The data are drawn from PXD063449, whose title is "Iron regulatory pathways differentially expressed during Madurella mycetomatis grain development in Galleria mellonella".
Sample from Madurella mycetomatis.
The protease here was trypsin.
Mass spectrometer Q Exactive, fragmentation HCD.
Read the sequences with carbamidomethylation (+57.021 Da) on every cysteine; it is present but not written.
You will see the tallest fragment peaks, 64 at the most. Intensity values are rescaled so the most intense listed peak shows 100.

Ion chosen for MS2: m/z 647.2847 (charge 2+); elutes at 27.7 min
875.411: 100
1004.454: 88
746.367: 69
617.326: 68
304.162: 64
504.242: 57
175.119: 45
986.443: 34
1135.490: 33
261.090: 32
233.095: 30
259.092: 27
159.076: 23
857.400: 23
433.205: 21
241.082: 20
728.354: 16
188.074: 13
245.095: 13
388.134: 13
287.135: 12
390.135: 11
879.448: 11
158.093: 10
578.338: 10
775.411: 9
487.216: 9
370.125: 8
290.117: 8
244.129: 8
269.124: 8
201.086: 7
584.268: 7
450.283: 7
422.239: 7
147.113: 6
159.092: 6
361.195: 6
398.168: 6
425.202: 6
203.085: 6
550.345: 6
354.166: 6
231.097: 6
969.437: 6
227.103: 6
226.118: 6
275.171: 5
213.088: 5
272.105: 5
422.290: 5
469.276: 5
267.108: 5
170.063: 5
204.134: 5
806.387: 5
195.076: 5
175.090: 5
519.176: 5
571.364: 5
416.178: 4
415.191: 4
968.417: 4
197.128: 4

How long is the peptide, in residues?
Residues: 11.

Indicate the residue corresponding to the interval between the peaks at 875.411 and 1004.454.
A residue mass of 129.043, that of glutamate (E), matches the observed gap of 129.043.

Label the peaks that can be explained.
175.119 -> y1 +R, 304.162 -> y2 +E, 433.205 -> y3 +E, 504.242 -> y4 +A, 617.326 -> y5 +L, 746.367 -> y6 +E, 875.411 -> y7 +E, 1004.454 -> y8 +E, 1135.490 -> y9 +M, 159.076 -> b2 +SA, 290.117 -> b3 +M, 158.093 -> y1-NH3, 287.135 -> y2-NH3, 415.191 -> y3-H2O, 416.178 -> y3-NH3, 487.216 -> y4-NH3, 728.354 -> y6-H2O, 857.400 -> y7-H2O, 986.443 -> y8-H2O, 272.105 -> b3-H2O, 175.090 -> internal AM-CO, 201.086 -> internal AE, 203.085 -> internal AM, 231.097 -> internal EE-CO, 233.095 -> internal ME-CO, 241.082 -> internal EE-H2O, 259.092 -> internal EE, 261.090 -> internal ME, 370.125 -> internal EEE-H2O, 388.134 -> internal EEE, 390.135 -> internal MEE, 519.176 -> internal MEEE

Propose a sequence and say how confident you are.
SAMEEELAEER
Estimated confidence: 99%